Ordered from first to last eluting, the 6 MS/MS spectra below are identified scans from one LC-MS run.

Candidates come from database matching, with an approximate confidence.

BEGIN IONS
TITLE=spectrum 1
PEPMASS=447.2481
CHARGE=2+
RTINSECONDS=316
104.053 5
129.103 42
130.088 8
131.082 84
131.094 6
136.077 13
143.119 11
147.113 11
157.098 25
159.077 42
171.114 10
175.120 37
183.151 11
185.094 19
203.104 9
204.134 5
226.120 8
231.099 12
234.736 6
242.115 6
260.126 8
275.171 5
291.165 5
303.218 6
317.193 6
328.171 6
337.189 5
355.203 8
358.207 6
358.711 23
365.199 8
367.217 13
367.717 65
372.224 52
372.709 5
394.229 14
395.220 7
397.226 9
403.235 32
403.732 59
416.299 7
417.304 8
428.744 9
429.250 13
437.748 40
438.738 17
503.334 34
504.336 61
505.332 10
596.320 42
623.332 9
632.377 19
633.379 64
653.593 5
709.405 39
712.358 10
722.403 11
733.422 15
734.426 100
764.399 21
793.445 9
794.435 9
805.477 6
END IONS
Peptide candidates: {"SPISHPQK": 0.99}
What each peak is: {"y1-H2O": 129.103, "y1-NH3": 130.088, "y1": 147.113, "a2": 157.098, "b2": 185.094, "y2": 275.171, "y6++": 355.203, "y3": 372.224, "y7-NH3++": 395.220, "y7++": 403.732, "prec-NH3++": 438.738, "y5": 596.320, "y6": 709.405}

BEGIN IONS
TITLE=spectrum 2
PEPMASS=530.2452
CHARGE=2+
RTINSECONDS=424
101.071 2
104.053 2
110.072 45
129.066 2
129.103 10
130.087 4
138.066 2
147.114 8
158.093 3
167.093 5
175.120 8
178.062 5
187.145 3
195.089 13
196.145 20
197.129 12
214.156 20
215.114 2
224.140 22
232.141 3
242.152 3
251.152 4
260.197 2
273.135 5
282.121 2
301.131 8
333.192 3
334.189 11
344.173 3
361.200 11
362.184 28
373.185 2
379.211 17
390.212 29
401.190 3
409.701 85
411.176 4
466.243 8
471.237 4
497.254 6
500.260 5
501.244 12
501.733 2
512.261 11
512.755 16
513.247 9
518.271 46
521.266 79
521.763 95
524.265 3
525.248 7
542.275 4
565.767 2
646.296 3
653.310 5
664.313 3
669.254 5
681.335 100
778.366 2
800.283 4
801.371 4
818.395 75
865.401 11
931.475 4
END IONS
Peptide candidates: {"GHSEEEMIK": 0.90}
What each peak is: {"imm M": 104.053, "imm H": 110.072, "y1-H2O": 129.103, "y1-NH3": 130.087, "y1": 147.114, "a2": 167.093, "b2": 195.089, "y2": 260.197, "b3": 282.121, "y8++": 501.733, "b6": 669.254, "y6": 778.366, "b7": 800.283, "y7": 865.401}

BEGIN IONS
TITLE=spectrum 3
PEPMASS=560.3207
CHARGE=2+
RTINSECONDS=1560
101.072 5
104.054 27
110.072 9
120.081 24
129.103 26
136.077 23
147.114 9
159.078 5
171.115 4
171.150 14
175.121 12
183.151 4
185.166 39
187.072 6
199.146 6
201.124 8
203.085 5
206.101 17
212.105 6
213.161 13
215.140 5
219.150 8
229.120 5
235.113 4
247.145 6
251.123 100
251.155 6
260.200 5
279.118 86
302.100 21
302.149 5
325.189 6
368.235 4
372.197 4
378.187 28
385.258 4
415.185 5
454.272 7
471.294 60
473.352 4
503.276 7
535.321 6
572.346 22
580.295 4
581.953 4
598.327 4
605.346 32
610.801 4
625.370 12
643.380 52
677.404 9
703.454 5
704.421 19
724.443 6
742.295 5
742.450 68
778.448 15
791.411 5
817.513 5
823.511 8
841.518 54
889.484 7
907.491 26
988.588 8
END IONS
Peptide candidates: {"MFVVATPNLK": 0.99}
What each peak is: {"imm M": 104.054, "imm F": 120.081, "y1-H2O": 129.103, "y1": 147.114, "int(VA)": 171.115, "int(VV-CO)": 171.150, "int(VV)": 199.146, "int(PN)": 212.105, "int(FV-CO)": 219.150, "int(FV)": 247.145, "a2": 251.123, "y2": 260.200, "b2": 279.118, "int(PNL)": 325.189, "b3": 378.187, "y4-NH3": 454.272, "y4": 471.294, "y5": 572.346, "y6-H2O": 625.370, "y6": 643.380, "y7-H2O": 724.443, "y7": 742.450, "y8-H2O": 823.511, "y8": 841.518, "y9": 988.588}

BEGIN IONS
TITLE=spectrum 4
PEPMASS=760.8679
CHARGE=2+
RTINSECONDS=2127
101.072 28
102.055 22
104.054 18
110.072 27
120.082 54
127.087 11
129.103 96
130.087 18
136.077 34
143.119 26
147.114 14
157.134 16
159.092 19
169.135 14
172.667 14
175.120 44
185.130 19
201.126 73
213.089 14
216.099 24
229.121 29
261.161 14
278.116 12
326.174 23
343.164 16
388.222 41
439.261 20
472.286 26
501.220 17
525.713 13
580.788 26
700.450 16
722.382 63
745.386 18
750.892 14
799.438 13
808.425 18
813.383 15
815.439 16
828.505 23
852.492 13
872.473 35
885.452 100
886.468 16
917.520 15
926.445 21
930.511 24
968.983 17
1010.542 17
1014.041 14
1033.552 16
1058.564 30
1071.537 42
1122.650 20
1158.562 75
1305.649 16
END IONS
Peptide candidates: {"GASFSWYSYSPLR": 0.99}
What each peak is: {"a2": 101.072, "imm F": 120.082, "imm Y": 136.077, "imm W": 159.092, "y1": 175.120, "b3": 216.099, "y4": 472.286, "y6": 722.382, "y7": 885.452, "y8": 1071.537, "y9": 1158.562, "y10": 1305.649}

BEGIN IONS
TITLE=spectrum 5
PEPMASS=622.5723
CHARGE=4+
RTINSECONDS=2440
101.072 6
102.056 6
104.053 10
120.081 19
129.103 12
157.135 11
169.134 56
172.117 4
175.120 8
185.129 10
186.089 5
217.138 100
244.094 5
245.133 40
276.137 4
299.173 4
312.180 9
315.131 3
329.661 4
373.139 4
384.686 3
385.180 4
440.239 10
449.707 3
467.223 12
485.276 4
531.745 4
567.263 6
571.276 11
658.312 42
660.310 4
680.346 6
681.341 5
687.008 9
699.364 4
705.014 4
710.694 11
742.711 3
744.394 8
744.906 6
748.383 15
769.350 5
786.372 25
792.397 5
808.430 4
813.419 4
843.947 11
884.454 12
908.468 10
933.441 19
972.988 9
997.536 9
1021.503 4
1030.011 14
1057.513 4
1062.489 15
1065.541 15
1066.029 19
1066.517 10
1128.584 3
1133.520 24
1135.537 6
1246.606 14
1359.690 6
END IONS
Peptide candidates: {"IMLANEEAQKIIAEFQSMQHR": 0.99}
What each peak is: {"imm Q": 101.072, "imm E": 102.056, "imm M": 104.053, "imm F": 120.081, "int(LA-CO)": 157.135, "y1": 175.120, "int(LA)": 185.129, "int(AN)": 186.089, "a2": 217.138, "int(NE)": 244.094, "b2": 245.133, "int(FQ)": 276.137, "int(LAN)": 299.173, "y2": 312.180, "int(ANE)": 315.131, "y5++": 329.661, "int(NEE)": 373.139, "y6-H2O++": 384.686, "y6-NH3++": 385.180, "y3": 440.239, "y7++": 467.223, "y8++": 531.745, "y9++": 567.263, "y4": 571.276, "y5": 658.312, "y11++": 680.346, "y17+++": 687.008, "y18+++": 710.694, "y12++": 744.394, "y19+++": 748.383, "y6-NH3": 769.350, "y6": 786.372, "y13++": 808.430, "y14++": 843.947, "y15++": 908.468, "y7": 933.441, "y16++": 972.988, "y17-NH3++": 1021.503, "y17++": 1030.011, "y8": 1062.489, "b10": 1128.584, "y9": 1133.520, "y10": 1246.606, "y11": 1359.690}

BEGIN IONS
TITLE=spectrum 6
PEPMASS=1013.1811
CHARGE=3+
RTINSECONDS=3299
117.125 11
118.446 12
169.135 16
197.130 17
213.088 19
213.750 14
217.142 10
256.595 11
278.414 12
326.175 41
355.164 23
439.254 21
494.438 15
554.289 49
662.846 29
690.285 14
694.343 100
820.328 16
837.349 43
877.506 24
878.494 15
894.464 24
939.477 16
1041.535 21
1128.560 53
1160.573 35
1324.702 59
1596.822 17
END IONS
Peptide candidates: {"GYDPEQFPLLPDLLDPVSFSLPSESFK": 0.90}
What each peak is: {"int(PV-CO)": 169.135, "int(PV)": 197.130, "int(DP)": 213.088, "int(LPD)": 326.175, "int(PEQ)": 355.164, "int(PDLLD)": 554.289, "y12++": 662.846, "b6": 690.285, "y6": 694.343, "b7-NH3": 820.328, "b7": 837.349, "y8": 894.464, "y17++": 939.477, "y9": 1041.535, "y10": 1128.560, "b10": 1160.573, "y12": 1324.702}

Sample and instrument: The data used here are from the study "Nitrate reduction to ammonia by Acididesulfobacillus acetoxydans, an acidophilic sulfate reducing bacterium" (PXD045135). Sample origin: Acididesulfobacillus acetoxydans. The digestion used trypsin. Fragment spectra were generated by HCD and measured on Orbitrap Exploris 480.